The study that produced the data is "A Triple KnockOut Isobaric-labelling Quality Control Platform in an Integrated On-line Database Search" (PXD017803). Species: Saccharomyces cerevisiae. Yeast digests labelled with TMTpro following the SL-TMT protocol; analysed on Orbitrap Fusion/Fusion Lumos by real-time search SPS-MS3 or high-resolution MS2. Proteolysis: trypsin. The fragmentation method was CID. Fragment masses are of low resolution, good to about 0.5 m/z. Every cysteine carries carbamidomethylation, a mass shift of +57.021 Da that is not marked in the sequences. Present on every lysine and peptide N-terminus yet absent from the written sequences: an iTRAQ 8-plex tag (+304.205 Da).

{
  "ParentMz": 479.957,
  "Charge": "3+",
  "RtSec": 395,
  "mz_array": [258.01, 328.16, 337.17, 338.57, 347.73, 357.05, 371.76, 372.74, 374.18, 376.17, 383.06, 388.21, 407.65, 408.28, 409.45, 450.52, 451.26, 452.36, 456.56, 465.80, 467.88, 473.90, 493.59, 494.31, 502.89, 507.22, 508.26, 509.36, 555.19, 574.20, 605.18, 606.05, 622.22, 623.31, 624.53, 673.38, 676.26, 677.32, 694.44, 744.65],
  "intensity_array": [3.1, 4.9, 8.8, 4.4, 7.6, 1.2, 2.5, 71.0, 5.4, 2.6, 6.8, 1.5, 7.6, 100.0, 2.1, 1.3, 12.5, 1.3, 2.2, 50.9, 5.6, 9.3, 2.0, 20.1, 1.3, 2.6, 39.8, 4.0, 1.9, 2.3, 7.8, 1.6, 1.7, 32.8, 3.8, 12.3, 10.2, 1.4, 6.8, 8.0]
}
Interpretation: APTVAADGK
Probability: 99%
Also possible: -
Modifications: only the fixed ones
Explained intensity: 85%
Bonds covered: 7 of 8
Measured neutral mass: 1436.849 Da
Peak assignments: 328.16 -> b_4-H2O(2+) | 337.17 -> b_4(2+) | 347.73 -> y_4(2+) | 372.74 -> b_5(2+) | 374.18 -> y_5-H2O(2+) | 376.17 -> b_1 | 408.28 -> b_6(2+) | 451.26 -> y_1 | 452.36 -> y_1 M+1 | 465.80 -> b_7(2+) | 473.90 -> p-H2O(3+) | 494.31 -> b_8(2+) | 508.26 -> y_2 | 509.36 -> y_2 M+1 | 574.20 -> b_3 | 623.31 -> y_3 | 673.38 -> b_4 | 676.26 -> y_4-H2O | 677.32 -> y_4-H2O M+1 | 694.44 -> y_4